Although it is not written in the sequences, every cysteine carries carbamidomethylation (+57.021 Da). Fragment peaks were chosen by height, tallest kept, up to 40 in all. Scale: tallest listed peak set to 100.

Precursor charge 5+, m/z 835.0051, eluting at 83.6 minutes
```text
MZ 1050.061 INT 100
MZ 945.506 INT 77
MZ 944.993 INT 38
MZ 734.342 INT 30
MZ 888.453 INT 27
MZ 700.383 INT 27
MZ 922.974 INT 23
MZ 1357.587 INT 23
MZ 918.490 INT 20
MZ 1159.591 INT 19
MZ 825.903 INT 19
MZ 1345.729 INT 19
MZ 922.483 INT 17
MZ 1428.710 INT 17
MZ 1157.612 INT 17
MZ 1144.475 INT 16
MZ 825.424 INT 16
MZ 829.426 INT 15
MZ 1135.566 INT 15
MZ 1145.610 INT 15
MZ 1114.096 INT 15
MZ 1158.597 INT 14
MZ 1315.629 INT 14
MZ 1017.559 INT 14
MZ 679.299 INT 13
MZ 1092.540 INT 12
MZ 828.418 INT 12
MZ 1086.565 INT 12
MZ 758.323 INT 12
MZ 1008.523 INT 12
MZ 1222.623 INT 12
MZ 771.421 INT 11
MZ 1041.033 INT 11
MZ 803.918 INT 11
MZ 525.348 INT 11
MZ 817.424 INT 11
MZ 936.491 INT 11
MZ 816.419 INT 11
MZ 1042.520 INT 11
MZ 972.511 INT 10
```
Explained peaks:
  525.348 y4
  771.421 y6
  918.490 y7
  1017.559 y8
  1145.610 y9
  1345.729 y11
  888.453 y15^2+
  944.993 y16^2+
  1050.061 y18^2+
  700.383 y18^3+
  1114.096 y20^2+
  1157.612 y21^2+
  1357.587 b12
  679.299 b12^2+
  829.426 y14-17^2+
  936.491 y16-17^2+
Sequences that fit: {"VNPSQTHNNMYAWGQESGAPILTDDVSLQVFMDHLKK": "90%"}
PTMs: none; Chemical formula: C183H280N50O58S2; Calculated mass: 4169.9939 Da; Mass error: -1.1 ppm; Explained intensity: 48%; Cleavages seen: 12 of 36; From protein: Protein transport protein Sec23A (Sec23a, Q01405); Position in protein: 722-758; Protein's organism: Mus musculus

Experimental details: Species: Mus musculus. Sample conditions: strain: C57BL/6; material: jejunum enterocytes. Protein cleavage by trypsin. The fragmentation method was HCD.